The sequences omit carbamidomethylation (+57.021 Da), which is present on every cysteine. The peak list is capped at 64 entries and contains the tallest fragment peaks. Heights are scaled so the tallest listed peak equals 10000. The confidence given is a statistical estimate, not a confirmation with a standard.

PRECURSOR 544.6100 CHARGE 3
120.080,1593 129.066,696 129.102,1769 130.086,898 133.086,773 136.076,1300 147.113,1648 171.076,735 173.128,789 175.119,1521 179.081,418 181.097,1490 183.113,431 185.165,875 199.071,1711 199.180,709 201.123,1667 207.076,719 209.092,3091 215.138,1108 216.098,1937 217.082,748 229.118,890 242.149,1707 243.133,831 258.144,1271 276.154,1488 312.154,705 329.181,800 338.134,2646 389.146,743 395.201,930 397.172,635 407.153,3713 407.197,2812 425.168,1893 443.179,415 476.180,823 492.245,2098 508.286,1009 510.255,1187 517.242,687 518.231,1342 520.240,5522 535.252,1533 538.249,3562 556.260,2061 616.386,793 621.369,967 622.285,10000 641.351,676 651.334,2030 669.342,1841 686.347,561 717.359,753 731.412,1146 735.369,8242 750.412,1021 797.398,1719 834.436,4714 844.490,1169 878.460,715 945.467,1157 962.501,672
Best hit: EPESILQVLSQMEK isolated at M+1 - 90%
Theoretical neutral mass: 1629.8284 Da; Share of listed intensity explained: 67%; Bonds covered: 10 of 13; From protein: Aspartate aminotransferase, cytoplasmic (GOT1, P17174); Protein positions: 277-290; Neutral mass: 1630.808 Da (M+1 peak); Stretches of unproven order: E1-S4
Fragment ions: 129.102: y1-H2O | 130.086: y1-NH3 | 147.113: y1 | 173.128: internal-SI-CO | 183.113: internal-SI-H2O | 199.071: internal-ES-H2O | 201.123: internal-SI | 209.092: b2-H2O | 216.098: internal-SQ | 217.082: internal-ES | 242.149: internal-LQ | 258.144: y2-H2O | 276.154: y2 | 329.181: internal-LSQ | 338.134: b3-H2O | 389.146: internal-QME | 407.197: y3 | 425.168: b4-H2O | 443.179: b4 | 476.180: internal-SQME | 517.242: y4-H2O | 518.231: y4-NH3 | 535.252: y4 | 538.249: b5-H2O | 556.260: b5 | 622.285: y5 | 641.351: a6 | 651.334: b6-H2O | 669.342: b6 | 717.359: y6-H2O | 735.369: y6 | 797.398: b7 | 834.436: y7 | 878.460: b8-H2O | 945.467: y8-NH3 | 962.501: y8

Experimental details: Sample source (organism): Homo sapiens. Sample details: run type: fraction series; strain: HEK293; material: cells; dose: 250 µg peptide; fraction: 02. The protein sample was treated with trypsin for digestion. Fragmentation by HCD.